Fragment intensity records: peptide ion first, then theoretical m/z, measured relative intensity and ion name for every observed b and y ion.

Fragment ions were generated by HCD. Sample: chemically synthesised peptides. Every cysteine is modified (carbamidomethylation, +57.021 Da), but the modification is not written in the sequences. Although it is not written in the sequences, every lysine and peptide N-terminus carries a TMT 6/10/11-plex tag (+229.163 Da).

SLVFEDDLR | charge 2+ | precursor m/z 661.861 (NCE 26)
BEGIN PEAKS
175.119,60 = y1
288.203,999 = y2
317.202,20 = b1
403.230,110 = y3
430.286,40 = b2
518.257,50 = y4
529.355,70 = b3
676.423,30 = b4
794.368,30 = y6
805.466,60 = b5
893.436,30 = y7
920.493,120 = b6
1006.520,20 = y8
1035.520,909 = b7
1148.604,40 = b8
END PEAKS

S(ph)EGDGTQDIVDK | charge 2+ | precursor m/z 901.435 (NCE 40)
BEGIN PEAKS
376.276,999 = y1
397.169,80 = b1
491.303,270 = y2
590.371,200 = y3
698.260,60 = b4
703.455,210 = y4
818.482,60 = y5
946.541,30 = y6
1047.588,20 = y7
1099.414,20 = b8
1104.610,80 = y8
1276.658,20 = y10
END PEAKS

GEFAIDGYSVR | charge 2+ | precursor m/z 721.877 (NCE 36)
BEGIN PEAKS
175.119,310 = y1
274.187,40 = y2
287.192,70 = b1
361.219,30 = y3
416.234,190 = b2
563.303,170 = b3
581.304,999 = y5
634.340,330 = b4
696.331,60 = y6
747.424,150 = b5
809.415,40 = y7
862.451,509 = b6
880.452,60 = y8
919.472,200 = b7
1027.521,140 = y9
1082.536,90 = b8
1156.563,30 = y10
1169.568,90 = b9
1268.636,60 = b10
END PEAKS

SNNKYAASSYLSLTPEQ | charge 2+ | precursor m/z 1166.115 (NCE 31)
BEGIN PEAKS
147.076,90 = y1
276.119,50 = y2
373.172,799 = y3
474.219,240 = y4
545.288,10 = b3
647.861,70 = b8^2
691.377,190 = b9^2
772.909,470 = b10^2
787.420,10 = y7
829.451,659 = b11^2
872.967,999 = b12^2
902.546,60 = b4
929.509,420 = b13^2
980.033,869 = b14^2
1065.609,70 = b5
1093.081,60 = b16^2
1136.646,70 = b6
1207.684,80 = b7
1294.716,30 = b8
1381.748,50 = b9
1544.811,50 = b10
1657.895,50 = b11
1744.927,50 = b12
1858.011,30 = b13
1959.059,40 = b14
END PEAKS

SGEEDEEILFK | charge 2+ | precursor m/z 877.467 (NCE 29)
BEGIN PEAKS
317.202,270 = b1
374.224,60 = b2
376.276,999 = y1
503.266,300 = b3
523.344,569 = y2
632.309,230 = b4
636.428,519 = y3
747.336,859 = b5
749.512,230 = y4
876.378,230 = b6
1005.421,709 = b7
1007.597,390 = y6
1118.505,480 = b8
1122.624,150 = y7
1231.589,420 = b9
1251.667,90 = y8
1378.658,180 = b10
1437.731,110 = y10
END PEAKS

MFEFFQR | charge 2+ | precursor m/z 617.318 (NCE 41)
BEGIN PEAKS
175.119,599 = y1
303.178,80 = y2
361.211,330 = b1
450.246,70 = y3
508.279,290 = b2
597.314,260 = y4
637.322,999 = b3
726.357,60 = y5
784.390,440 = b4
873.425,140 = y6
931.459,70 = b5
END PEAKS

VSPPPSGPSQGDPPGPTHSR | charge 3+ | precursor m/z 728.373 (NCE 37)
BEGIN PEAKS
175.119,30 = y1
262.151,30 = y2
299.159,30 = y5^2
327.670,30 = y6^2
329.239,80 = b1
376.196,320 = y7^2
399.210,30 = y3
416.271,380 = b2
424.722,799 = y8^2
513.323,50 = b3
597.310,80 = y5
610.376,10 = b4
654.332,130 = y6
751.385,290 = y7
794.461,180 = b6
848.437,999 = y8
851.482,250 = b7
1020.486,40 = y10
1035.567,20 = b9
1335.674,50 = b12
END PEAKS